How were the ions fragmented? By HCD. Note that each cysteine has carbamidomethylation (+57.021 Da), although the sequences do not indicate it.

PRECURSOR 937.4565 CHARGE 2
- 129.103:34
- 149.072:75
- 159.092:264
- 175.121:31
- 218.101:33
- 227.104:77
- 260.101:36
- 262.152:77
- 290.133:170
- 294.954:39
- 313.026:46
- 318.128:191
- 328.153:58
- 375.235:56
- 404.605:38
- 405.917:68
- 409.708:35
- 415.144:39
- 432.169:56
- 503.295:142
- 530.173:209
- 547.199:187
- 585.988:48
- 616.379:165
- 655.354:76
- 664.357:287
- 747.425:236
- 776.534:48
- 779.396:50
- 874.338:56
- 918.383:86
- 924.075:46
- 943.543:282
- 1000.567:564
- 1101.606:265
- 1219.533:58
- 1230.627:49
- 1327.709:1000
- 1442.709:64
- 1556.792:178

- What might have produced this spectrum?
  WMNDPETGPVMLQISR
Chance of being right: 99%
Could also be: none close

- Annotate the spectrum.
    159.09 W immonium
  175.12 y1
  227.10 int(PE)
  262.15 y2
  290.13 a2
  318.13 b2
  328.15 int(PET)
  375.24 y3
  415.14 b3-NH3
  432.17 b3
  503.30 y4
  530.17 b4-NH3
  547.20 b4
  616.38 y5
  655.35 y12-H2O(2+)
  664.36 y12(2+)
  747.43 y6
  874.34 b7
  943.54 y8
  1000.57 y9
  1101.61 y10
  1327.71 y12
  1442.71 y13
  1556.79 y14

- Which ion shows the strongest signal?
  Ion: y12. m/z: 1327.709. Corresponds to the last 12 residues (PETGPVMLQISR), charge 1+.

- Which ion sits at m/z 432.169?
  m/z 432.169 represents b3, namely the first 3 residues (WMN), charge 1+.

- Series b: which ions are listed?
  b2, b3, b4 and b7.